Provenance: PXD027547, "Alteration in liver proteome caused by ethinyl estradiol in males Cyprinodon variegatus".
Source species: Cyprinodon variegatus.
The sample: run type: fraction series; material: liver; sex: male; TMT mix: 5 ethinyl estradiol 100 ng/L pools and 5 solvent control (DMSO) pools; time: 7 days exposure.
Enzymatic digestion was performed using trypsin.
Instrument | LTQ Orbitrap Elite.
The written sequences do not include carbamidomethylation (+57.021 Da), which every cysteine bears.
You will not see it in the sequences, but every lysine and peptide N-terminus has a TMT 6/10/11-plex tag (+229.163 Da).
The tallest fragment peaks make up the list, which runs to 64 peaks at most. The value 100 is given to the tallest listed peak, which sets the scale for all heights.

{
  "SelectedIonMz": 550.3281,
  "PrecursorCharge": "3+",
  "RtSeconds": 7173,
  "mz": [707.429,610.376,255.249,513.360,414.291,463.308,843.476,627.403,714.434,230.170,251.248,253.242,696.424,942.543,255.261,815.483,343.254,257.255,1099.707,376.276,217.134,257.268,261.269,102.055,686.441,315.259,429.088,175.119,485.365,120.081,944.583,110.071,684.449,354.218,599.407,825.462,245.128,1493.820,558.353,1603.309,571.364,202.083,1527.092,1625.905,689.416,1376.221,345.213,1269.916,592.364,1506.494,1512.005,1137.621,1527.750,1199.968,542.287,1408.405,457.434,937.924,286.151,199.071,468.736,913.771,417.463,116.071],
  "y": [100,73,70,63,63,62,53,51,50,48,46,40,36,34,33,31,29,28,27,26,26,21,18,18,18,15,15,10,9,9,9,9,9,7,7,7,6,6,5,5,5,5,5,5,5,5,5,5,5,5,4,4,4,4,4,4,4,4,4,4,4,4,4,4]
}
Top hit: IAVNSEVPFSK (99%)
PTMs: only the fixed ones
Calculated monoisotopic mass: 1647.9602 Da
Mass error: +1.4 ppm
Matched intensity: 66%
Bonds covered: 10 of 10
Neutral mass: 1647.962 Da
Residues the ladder does not order: none
Explained peaks: Imm-E = 102.055, Imm-F = 120.081, internal-NS = 202.083, internal-PF-CO = 217.134, whole tag = 230.170, internal-PF = 245.128, a1 = 315.259, b1 = 343.254, y4-H2O++ = 345.213, y4++ = 354.218, y1 = 376.276, b2 = 414.291, y2 = 463.308, a3 = 485.365, b3 = 513.360, y3-H2O = 592.364, a4 = 599.407, y3 = 610.376, b4 = 627.403, a5 = 686.441, y4-H2O = 689.416, b5-H2O = 696.424, y4 = 707.429, b5 = 714.434, a6 = 815.483, b6-H2O = 825.462, b6 = 843.476, b7 = 942.543